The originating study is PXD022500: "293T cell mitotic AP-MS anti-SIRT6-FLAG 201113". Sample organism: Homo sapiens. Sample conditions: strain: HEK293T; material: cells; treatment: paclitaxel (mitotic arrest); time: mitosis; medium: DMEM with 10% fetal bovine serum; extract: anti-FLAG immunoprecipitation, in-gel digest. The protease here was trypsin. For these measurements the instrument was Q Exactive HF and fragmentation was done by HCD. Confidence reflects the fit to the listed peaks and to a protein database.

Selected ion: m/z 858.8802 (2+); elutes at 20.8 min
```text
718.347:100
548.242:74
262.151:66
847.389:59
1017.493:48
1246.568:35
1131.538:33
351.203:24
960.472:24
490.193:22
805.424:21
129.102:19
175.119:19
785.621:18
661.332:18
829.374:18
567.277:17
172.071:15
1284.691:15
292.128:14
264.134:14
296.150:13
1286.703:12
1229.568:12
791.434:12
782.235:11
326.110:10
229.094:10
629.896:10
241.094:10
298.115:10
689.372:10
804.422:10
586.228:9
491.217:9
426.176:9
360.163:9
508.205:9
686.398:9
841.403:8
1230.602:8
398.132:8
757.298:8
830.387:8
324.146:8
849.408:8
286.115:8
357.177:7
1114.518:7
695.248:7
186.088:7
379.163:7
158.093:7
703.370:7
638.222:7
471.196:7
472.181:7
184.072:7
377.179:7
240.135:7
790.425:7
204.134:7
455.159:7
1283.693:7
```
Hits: {"(cam)-GGGGGQDNGLEGLGNDSR": "moderate"}
Observed mass: 1715.746 Da
Annotated peaks:
y1-NH3	158.093
b2	172.071
y1	175.119
internal GQ	186.088
b3	229.094
y2	262.151
b4	286.115
internal GLEG	357.177
y3	377.179
b6	471.196
y4	491.217
y5	548.242
b7	586.228
y6	661.332
y7	718.347
y8-H2O	829.374
y8	847.389
y9	960.472
y10	1017.493
y11-NH3	1114.518
y11	1131.538
y12	1246.568